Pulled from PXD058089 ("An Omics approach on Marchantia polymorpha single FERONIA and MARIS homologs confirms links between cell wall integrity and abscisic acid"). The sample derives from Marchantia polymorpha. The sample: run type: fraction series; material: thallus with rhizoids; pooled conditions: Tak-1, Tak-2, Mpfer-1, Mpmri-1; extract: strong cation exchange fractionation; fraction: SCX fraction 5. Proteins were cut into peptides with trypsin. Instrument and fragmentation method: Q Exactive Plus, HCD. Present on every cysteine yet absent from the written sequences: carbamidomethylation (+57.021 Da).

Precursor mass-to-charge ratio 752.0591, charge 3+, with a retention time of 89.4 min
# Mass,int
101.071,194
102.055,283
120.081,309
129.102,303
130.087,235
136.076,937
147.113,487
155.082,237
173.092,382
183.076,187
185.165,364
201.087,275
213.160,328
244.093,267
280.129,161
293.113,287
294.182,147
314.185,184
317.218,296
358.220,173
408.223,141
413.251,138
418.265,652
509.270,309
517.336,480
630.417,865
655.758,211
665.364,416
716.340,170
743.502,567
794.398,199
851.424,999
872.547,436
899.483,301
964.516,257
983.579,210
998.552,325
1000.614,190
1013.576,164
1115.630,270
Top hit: LVVGSEGTGVVYELGEGVTNFK, confident, 99%
Elemental formula: C101H160N24O34
Theoretical neutral mass: 2253.1529 Da
Intensity explained: 52%
Observed mass: 2253.155 Da
Peak assignments:
* 851.424 = y(8)
* 136.076 = imm Y
* 147.113 = y(1)
* 665.364 = y(6)
* 185.165 = a(2)
* 213.160 = b(2)
* 998.552 = b(11)
* 120.081 = imm F
* 509.270 = y(4)
* 129.102 = y(1)-H2O
* 899.483 = b(10)
* 293.113 = int(YE)
* 102.055 = imm E
* 244.093 = int(GEG)
* 964.516 = y(9)
* 130.087 = y(1)-NH3
* 794.398 = y(7)
* 294.182 = y(2)
* 408.223 = y(3)